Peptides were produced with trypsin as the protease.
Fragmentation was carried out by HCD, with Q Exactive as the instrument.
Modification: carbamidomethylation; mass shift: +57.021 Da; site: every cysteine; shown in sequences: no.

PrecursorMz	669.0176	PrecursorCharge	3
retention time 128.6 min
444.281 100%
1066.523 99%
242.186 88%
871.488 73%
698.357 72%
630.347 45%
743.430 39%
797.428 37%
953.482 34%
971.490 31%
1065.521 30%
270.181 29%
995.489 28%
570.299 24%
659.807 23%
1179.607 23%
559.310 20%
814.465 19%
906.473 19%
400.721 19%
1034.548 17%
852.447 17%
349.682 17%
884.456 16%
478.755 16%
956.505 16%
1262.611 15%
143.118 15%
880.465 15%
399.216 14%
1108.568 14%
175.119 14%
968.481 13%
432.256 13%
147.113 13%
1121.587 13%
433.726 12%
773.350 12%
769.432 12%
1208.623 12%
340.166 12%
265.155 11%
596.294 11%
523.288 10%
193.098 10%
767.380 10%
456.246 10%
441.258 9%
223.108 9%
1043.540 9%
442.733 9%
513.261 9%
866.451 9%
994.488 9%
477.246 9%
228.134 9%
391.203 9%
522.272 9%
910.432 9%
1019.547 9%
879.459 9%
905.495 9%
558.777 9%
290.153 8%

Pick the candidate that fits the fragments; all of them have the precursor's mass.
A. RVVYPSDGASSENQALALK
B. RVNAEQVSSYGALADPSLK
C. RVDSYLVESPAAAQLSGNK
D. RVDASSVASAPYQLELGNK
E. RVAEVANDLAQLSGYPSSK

(B)
In terms of matched b and y ions, the counts are 1 for A, 21 for B, 5 for C, 1 for D and 1 for E.

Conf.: 99%
Annotated peaks: y1 at 147.113, y4 at 444.281, y5 at 559.310, y6 at 630.347, y7 at 743.430, y8 at 814.465, y9 at 871.488, y10 at 1034.548, y11 at 1121.587, y12 at 1208.623, b4 at 441.258, b5 at 570.299, b6 at 698.357, b6++ at 349.682, b7 at 797.428, b7++ at 399.216, b8 at 884.456, b8++ at 442.733, b9 at 971.490, b11++ at 596.294, b12 at 1262.611, y2-H2O at 242.186, b8-H2O at 866.451, b8-H2O++ at 433.726, b9-H2O at 953.482, b9-H2O++ at 477.246, b10-H2O++ at 558.777, a7 at 769.432, internal-QV at 228.134